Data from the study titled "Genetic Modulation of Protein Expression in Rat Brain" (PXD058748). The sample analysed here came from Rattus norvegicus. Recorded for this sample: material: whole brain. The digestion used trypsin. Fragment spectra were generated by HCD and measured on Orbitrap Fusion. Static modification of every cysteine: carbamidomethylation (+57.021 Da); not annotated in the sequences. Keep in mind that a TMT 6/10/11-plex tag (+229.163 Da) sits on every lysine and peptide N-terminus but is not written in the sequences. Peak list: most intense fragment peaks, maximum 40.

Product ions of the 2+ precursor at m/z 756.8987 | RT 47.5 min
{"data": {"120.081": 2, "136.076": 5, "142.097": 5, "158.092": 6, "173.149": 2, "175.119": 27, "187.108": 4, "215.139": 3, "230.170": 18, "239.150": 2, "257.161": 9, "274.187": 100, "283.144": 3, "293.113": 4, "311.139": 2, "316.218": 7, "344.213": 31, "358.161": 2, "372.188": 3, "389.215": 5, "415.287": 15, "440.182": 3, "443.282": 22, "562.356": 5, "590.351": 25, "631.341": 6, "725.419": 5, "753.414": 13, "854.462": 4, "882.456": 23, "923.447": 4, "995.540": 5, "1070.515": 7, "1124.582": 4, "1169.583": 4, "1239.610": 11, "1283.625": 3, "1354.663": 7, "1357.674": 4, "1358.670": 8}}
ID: NVFYELEDVR (confidence 99%)
Molecular formula: C66[13C]4H106N15[15N]O21 | Monoisotopic mass: 1511.7823 Da | Mass error: +0.4 ppm | Intensity explained: 91% | Cleavages seen: 9 of 9 | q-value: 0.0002 | Observed mass: 1511.783 Da | Order not shown by the fragments: none
Annotation: 120.08 is immonium F, 136.08 is immonium Y, 158.09 is y(1)-NH3, 175.12 is y(1), 230.17 is cleaved tag, 257.16 is y(2)-NH3, 274.19 is y(2), 283.14 is int. FY-CO, 293.11 is int. YE, 311.14 is int. FY, 316.22 is a(1), 344.21 is b(1), 358.16 is int. LED, 372.19 is y(3)-NH3, 389.22 is y(3), 415.29 is a(2), 440.18 is int. FYE, 443.28 is b(2), 562.36 is a(3), 590.35 is b(3), 631.34 is y(5), 725.42 is a(4), 753.41 is b(4), 854.46 is a(5), 882.46 is b(5), 923.45 is y(7), 995.54 is b(6), 1070.52 is y(8), 1124.58 is b(7), 1169.58 is y(9), 1239.61 is b(8)